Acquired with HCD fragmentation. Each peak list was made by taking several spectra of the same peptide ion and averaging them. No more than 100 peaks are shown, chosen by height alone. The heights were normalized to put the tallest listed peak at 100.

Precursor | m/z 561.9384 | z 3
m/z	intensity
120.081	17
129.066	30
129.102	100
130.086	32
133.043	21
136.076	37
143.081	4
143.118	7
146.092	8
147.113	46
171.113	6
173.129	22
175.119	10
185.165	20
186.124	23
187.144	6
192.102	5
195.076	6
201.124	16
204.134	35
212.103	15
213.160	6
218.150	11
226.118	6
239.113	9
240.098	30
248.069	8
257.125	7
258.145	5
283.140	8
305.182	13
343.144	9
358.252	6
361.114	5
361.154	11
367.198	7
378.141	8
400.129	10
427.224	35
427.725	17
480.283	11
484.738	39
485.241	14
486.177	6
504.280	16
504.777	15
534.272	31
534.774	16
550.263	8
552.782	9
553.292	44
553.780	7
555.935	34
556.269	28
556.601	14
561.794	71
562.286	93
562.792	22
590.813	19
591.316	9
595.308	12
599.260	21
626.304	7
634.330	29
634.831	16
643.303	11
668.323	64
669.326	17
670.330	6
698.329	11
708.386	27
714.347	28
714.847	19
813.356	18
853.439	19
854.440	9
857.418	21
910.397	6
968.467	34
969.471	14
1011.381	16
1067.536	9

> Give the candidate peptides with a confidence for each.
QQC[+57.0215]SLVDGKN[+0.9840]TFSAK
Assignment confidence: confident

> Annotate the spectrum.
120.081 -> imm. F; 129.102 -> y1-18; 130.086 -> y1-17; 133.043 -> imm. C(cam); 147.113 -> y1; 185.165 -> LV-28 internal; 186.124 -> GK internal; 201.124 -> y2-17; 213.160 -> LV internal; 218.150 -> y2; 239.113 -> b2-18; 240.098 -> b2-17; 248.069 -> C[+57.0215]S internal; 257.125 -> b2; 305.182 -> y3; 343.144 -> C[+57.0215]SL-18 internal; 361.154 -> C[+57.0215]SL internal; 400.129 -> b3-17; 427.224 -> y8^2+; 427.725 -> y8^2+ isotope; 484.738 -> y9^2+; 485.241 -> y9^2+ isotope; 486.177 -> b4-18; 534.272 -> y10^2+; 534.774 -> y10^2+ isotope; 553.292 -> y5; 555.935 -> precursor-18^3+; 556.269 -> precursor-18^3+ isotope; 556.601 -> precursor-18^3+ 2nd isotope; 590.813 -> y11^2+; 591.316 -> y11^2+ isotope; 599.260 -> b5-18; 634.330 -> y12^2+; 634.831 -> y12^2+ isotope; 668.323 -> y6; 669.326 -> y6 isotope; 670.330 -> y6 2nd isotope; 698.329 -> b6-18; 714.347 -> y13^2+; 714.847 -> y13^2+ isotope; 813.356 -> b7-18; 853.439 -> y8; 854.440 -> y8 isotope; 968.467 -> y9; 969.471 -> y9 isotope; 1067.536 -> y10